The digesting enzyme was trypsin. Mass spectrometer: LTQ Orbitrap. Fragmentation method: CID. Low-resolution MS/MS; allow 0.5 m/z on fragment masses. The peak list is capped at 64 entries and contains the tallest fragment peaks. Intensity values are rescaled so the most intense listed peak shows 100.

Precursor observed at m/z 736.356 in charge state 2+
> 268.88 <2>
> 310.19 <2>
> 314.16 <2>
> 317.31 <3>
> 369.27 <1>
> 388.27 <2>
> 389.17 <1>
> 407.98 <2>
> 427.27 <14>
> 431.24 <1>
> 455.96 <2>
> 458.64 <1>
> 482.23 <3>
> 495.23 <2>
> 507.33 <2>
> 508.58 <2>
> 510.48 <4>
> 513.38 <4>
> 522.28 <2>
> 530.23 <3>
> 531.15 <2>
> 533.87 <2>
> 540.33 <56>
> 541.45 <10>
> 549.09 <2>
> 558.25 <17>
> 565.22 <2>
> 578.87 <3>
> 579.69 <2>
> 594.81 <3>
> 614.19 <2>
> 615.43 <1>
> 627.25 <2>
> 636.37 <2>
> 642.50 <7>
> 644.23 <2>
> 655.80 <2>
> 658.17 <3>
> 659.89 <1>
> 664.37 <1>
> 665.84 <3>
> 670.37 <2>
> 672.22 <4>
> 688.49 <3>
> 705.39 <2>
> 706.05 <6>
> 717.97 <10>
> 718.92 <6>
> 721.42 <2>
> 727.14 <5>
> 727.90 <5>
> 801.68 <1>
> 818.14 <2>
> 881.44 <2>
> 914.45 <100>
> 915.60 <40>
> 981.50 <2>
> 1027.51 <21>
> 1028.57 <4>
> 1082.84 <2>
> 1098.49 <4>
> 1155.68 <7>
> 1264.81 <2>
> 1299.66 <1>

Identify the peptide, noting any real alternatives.
  GMGAGALPENGEAAAR [very high, 99%]

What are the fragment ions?
427.27  b6-18
530.23  a7
540.33  b7-18
541.45  b7-18 13C
558.25  b7
642.50  y14(2+)
670.37  y7-18
688.49  y7
881.44  b10-17
914.45  y9
915.60  y9 13C
1027.51  y10
1028.57  y10 13C
1098.49  y11

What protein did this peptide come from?
Cell division protein FtsZ (ftsZ, R9T949, Methanomassiliicoccus intestinalis), residues 105 to 120 (not unique: other genes encoding it, 1).

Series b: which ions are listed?
b7.

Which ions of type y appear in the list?
y7, y9, y10, y11 and y14.

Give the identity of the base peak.
What appears at m/z 914.45 is y9, namely the last 9 residues (PENGEAAAR), charge 1+.